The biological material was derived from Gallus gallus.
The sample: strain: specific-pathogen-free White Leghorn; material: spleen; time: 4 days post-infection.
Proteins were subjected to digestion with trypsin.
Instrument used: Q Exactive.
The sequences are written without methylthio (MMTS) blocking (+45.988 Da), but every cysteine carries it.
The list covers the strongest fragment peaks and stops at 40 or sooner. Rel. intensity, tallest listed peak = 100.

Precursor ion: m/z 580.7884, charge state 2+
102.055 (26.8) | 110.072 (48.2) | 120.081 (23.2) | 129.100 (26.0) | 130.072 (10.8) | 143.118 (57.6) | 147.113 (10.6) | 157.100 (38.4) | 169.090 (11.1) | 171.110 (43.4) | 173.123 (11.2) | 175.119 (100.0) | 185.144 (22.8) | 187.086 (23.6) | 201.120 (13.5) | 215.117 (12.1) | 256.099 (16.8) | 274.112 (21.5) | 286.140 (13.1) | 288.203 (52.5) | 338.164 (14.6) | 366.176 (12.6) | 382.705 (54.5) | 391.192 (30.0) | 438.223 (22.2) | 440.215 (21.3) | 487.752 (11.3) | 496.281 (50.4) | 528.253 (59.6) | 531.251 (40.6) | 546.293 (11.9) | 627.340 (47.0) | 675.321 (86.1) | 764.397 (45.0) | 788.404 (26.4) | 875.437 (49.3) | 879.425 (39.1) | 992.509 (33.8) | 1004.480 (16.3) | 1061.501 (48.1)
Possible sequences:
#1 VGESLFHTDR (0.99)
Formula: C50H77N15O17; Monoisotopic mass: 1159.5622 Da; Bond coverage: 8 of 9; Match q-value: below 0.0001; Source protein: NADH dehydrogenase [ubiquinone] 1 alpha subcomplex subunit 13 (NDUFA13, A0A1D5P179); Protein positions: 106-115; Species: Gallus gallus; Measured neutral mass: 1159.562 Da; Order taken from the database: T8-D9
Explained peaks:
102.055 (26.8) (immonium E) | 110.072 (48.2) (immonium H) | 120.081 (23.2) (immonium F) | 129.100 (26.0) (a2) | 130.072 (10.8) (?) | 143.118 (57.6) (?) | 147.113 (10.6) (?) | 157.100 (38.4) (?) | 169.090 (11.1) (?) | 171.110 (43.4) (?) | 173.123 (11.2) (?) | 175.119 (100.0) (y1) | 185.144 (22.8) (?) | 187.086 (23.6) (?) | 201.120 (13.5) (?) | 215.117 (12.1) (?) | 256.099 (16.8) (?) | 274.112 (21.5) (?) | 286.140 (13.1) (b3) | 288.203 (52.5) (?) | 338.164 (14.6) (y5^2+) | 366.176 (12.6) (?) | 382.705 (54.5) (?) | 391.192 (30.0) (y3) | 438.223 (22.2) (y7^2+) | 440.215 (21.3) (?) | 487.752 (11.3) (?) | 496.281 (50.4) (?) | 528.253 (59.6) (y4) | 531.251 (40.6) (y9^2+) | 546.293 (11.9) (?) | 627.340 (47.0) (?) | 675.321 (86.1) (y5) | 764.397 (45.0) (?) | 788.404 (26.4) (y6) | 875.437 (49.3) (y7) | 879.425 (39.1) (?) | 992.509 (33.8) (?) | 1004.480 (16.3) (y8) | 1061.501 (48.1) (y9)